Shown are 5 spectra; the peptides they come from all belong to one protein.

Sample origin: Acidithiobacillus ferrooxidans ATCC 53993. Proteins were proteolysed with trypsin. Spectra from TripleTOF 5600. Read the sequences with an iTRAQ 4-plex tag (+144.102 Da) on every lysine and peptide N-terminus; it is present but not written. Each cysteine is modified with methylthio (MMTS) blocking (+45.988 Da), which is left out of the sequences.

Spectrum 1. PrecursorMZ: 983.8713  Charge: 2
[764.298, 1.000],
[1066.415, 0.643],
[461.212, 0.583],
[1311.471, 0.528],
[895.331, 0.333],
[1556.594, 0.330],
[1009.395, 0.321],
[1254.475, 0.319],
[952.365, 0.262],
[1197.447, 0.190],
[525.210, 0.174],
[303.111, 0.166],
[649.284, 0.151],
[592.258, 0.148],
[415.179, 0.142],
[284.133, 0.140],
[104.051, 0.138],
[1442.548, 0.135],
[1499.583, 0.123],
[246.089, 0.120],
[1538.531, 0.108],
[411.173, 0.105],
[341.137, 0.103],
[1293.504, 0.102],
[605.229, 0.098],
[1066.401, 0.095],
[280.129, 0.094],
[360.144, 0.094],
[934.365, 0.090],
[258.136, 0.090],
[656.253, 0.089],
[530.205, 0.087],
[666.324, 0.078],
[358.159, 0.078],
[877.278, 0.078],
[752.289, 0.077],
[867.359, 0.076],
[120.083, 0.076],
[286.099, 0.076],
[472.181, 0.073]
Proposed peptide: SGGDMGDMGGGMGGMGGMGGF, probability 0.99
Annotation:
| m/z | ion |
|---|---|
| 104.051 | immonium M |
| 120.083 | immonium F |
| 246.089 | int(MGG) |
| 280.129 | y3 |
| 303.111 | int(MGGG) |
| 411.173 | y4 |
| 461.212 | b4 |
| 525.210 | y6 |
| 592.258 | b5 |
| 649.284 | b6 |
| 656.253 | y7 |
| 764.298 | b7 |
| 895.331 | b8 |
| 934.365 | b9-18 |
| 952.365 | b9 |
| 1009.395 | b10 |
| 1066.401 | b11 |
| 1197.447 | b12 |
| 1254.475 | b13 |
| 1311.471 | b14 |
| 1442.548 | b15 |
| 1538.531 | b17-18 |
| 1556.594 | b17 |

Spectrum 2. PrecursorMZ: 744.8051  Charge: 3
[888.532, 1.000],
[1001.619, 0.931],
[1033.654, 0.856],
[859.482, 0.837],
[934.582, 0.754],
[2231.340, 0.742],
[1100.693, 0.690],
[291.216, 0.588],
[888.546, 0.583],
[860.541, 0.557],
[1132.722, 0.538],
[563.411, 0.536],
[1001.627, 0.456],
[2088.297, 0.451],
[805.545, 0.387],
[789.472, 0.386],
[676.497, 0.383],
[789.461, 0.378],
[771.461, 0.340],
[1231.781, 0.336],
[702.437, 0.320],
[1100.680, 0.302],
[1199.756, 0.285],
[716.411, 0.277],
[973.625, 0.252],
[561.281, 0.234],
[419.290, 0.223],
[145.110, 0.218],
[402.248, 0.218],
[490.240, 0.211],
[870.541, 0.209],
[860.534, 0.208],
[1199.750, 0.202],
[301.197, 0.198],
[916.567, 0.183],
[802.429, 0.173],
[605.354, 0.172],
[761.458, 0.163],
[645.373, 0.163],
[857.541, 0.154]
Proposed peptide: GIDKSVIVVVEELKK, probability 0.99
Annotation:
| m/z | ion |
|---|---|
| 145.110 | whole tag |
| 291.216 | y1 |
| 402.248 | a3 |
| 563.411 | y2 |
| 676.497 | y3 |
| 702.437 | b4 |
| 771.461 | b5-18 |
| 789.472 | b5 |
| 805.545 | y4 |
| 860.541 | a6 |
| 870.541 | b6-18 |
| 888.532 | b6 |
| 916.567 | y5-18 |
| 934.582 | y5 |
| 973.625 | a7 |
| 1001.627 | b7 |
| 1033.654 | y6 |
| 1100.693 | b8 |
| 1132.722 | y7 |
| 1199.756 | b9 |
| 1231.781 | y8 |

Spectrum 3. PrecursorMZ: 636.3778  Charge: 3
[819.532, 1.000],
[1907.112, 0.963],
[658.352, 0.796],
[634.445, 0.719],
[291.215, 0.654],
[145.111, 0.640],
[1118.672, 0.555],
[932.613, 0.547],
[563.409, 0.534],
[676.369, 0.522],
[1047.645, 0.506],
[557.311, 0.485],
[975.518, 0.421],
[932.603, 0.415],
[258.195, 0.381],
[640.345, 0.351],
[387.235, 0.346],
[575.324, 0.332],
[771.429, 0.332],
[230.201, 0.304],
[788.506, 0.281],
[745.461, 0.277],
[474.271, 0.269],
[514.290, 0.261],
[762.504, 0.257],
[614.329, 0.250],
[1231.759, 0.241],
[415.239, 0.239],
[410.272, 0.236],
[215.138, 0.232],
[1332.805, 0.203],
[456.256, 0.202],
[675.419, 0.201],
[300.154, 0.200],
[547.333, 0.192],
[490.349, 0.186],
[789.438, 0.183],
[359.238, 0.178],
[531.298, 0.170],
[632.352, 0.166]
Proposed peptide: LESTTLADLGQAKK, probability 0.99
Annotation:
| m/z | ion |
|---|---|
| 145.111 | whole tag |
| 215.138 | int(TL) |
| 230.201 | a1 |
| 258.195 | b1 |
| 291.215 | y1 |
| 300.154 | int(LAD) |
| 359.238 | a2 |
| 387.235 | b2 |
| 410.272 | y5^2 |
| 456.256 | b3-18 |
| 474.271 | b3 |
| 557.311 | b4-18 |
| 563.409 | y2 |
| 575.324 | b4 |
| 634.445 | y3 |
| 658.352 | b5-18 |
| 676.369 | b5 |
| 762.504 | y4 |
| 771.429 | b6-18 |
| 789.438 | b6 |
| 819.532 | y5 |
| 932.613 | y6 |
| 975.518 | b8 |
| 1047.645 | y7 |
| 1118.672 | y8 |
| 1231.759 | y9 |
| 1332.805 | y10 |
| 1907.112 | precursor |

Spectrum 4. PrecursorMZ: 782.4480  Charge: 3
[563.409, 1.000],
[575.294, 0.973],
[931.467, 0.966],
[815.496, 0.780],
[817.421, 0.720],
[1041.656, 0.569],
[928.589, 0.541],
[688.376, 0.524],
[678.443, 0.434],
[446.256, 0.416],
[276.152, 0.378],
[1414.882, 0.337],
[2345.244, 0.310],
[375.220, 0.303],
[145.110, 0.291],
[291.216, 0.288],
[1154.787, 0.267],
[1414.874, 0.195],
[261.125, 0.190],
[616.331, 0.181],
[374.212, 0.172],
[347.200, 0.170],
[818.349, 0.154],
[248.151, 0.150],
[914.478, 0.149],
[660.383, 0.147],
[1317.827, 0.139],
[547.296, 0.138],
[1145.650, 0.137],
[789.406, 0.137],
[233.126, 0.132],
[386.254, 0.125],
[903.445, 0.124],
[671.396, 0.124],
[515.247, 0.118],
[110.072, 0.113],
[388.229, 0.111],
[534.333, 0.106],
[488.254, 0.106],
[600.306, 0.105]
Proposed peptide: MVAELENPYILLHDKK, probability 0.99
Annotation:
| m/z | ion |
|---|---|
| 110.072 | immonium H |
| 145.110 | whole tag |
| 248.151 | a1 |
| 261.125 | int(PY) |
| 276.152 | b1 |
| 291.216 | y1 |
| 375.220 | b2 |
| 388.229 | int(DK) |
| 446.256 | b3 |
| 488.254 | int(NPYI) |
| 563.409 | y2 |
| 575.294 | b4 |
| 660.383 | a5 |
| 678.443 | y3 |
| 688.376 | b5 |
| 815.496 | y4 |
| 817.421 | b6 |
| 928.589 | y5 |
| 931.467 | b7 |
| 1041.656 | y6 |
| 1317.827 | y8 |
| 1414.874 | y9 |

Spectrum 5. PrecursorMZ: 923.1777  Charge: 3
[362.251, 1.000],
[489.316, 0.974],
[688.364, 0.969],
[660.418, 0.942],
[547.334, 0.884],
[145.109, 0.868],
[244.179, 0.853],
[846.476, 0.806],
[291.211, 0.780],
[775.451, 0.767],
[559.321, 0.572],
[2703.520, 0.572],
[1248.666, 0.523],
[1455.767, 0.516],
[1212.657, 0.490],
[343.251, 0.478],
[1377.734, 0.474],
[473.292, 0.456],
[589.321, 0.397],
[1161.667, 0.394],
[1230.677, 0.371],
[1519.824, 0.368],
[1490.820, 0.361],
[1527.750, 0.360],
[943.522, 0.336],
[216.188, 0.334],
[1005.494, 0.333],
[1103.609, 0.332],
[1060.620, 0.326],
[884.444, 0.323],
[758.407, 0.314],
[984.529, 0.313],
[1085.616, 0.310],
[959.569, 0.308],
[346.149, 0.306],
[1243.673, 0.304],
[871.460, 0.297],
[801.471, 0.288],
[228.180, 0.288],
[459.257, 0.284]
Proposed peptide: VVSEEIGM[+15.9949]KLESTTLADLGQAK, probability 0.99
Annotation:
| m/z | ion |
|---|---|
| 145.109 | whole tag |
| 244.179 | b1 |
| 291.211 | y1 |
| 343.251 | b2 |
| 362.251 | y2 |
| 473.292 | y3-17 |
| 547.334 | y4 |
| 559.321 | b4 |
| 660.418 | y5 |
| 688.364 | b5 |
| 758.407 | y6-17 |
| 775.451 | y6 |
| 846.476 | y7 |
| 959.569 | y8 |
| 1005.494 | b8 |
| 1060.620 | y9 |
| 1161.667 | y10 |
| 1230.677 | y11-18 |
| 1377.734 | y12 |
| 1490.820 | y13 |
| 1519.824 | b11 |

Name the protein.
Chaperonin GroEL (groEL, B5EN19).

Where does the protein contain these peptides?
GIDKSVIVVVEELKK (119-133), MVAELENPYILLHDKK (211-226), VVSEEIGMKLESTTLADLGQAK (300-321), LESTTLADLGQAKK (309-322), SGGDMGDMGGGMGGMGGMGGF (531-551).

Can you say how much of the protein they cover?
14% of the protein: 75 of 551 residues.